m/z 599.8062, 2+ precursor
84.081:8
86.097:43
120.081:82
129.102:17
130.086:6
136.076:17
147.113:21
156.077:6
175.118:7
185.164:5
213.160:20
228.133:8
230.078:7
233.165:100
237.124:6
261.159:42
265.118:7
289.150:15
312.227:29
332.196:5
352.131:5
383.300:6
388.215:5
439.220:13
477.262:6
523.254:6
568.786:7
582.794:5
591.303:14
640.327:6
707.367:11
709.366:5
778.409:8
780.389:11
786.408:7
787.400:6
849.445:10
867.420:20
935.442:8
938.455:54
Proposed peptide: FLASGNGLYEK
Conf.: near certain
Alternatives: none close
Elemental formula: C55H83N13O17
Theoretical neutral mass: 1197.6030 Da
Error: -4.3 ppm
Bond coverage: 5 of 10
Organism: Psylliodes chrysocephalus
Neutral mass: 1197.598 Da
Annotation: imm(K-NH3) at 84.081, imm(L/I) at 86.097, imm(F) at 120.081, y1-H2O at 129.102, y1-NH3 at 130.086, imm(Y) at 136.076, y1 at 147.113, a2 at 233.165, b2 at 261.159, b3 at 332.196, y3 at 439.220, y7 at 780.389, y8 at 867.420, y9 at 938.455

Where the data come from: Sample from Psylliodes chrysocephalus. Conditions of this sample: material: whole body, adult females (pool of 4). Digestion: trypsin. MS instrument: Q Exactive | fragmentation: HCD.